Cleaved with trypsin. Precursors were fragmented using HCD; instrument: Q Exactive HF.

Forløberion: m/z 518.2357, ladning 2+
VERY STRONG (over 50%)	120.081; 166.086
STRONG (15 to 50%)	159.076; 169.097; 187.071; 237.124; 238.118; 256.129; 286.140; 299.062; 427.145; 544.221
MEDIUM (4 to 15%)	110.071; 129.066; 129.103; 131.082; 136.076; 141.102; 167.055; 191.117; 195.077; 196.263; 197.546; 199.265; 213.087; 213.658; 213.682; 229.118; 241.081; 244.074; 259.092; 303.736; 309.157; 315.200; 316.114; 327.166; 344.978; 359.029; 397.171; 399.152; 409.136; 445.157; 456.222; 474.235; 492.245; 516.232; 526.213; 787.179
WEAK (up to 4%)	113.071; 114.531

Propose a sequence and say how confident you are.
1) EEGEVPASAF: 99%

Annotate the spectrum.
166.086 (y_1), 237.124 (y_2), 492.245 (y_5), 259.092 (b_2), 316.114 (b_3), 445.157 (b_4), 544.221 (b_5), 474.235 (y_5-H2O), 241.081 (b_2-H2O), 427.145 (b_4-H2O), 526.213 (b_5-H2O), 516.232 (a_5), 131.082 (internal AS-CO), 141.102 (internal PA-CO), 159.076 (internal AS), 169.097 (internal PA), 187.071 (internal EG), 229.118 (internal EV), 238.118 (internal PAS-H2O), 256.129 (internal PAS), 286.140 (internal GEV), 327.166 (internal PASA), 120.081 (F immonium)

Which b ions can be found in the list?
b2, b3, b4 and b5.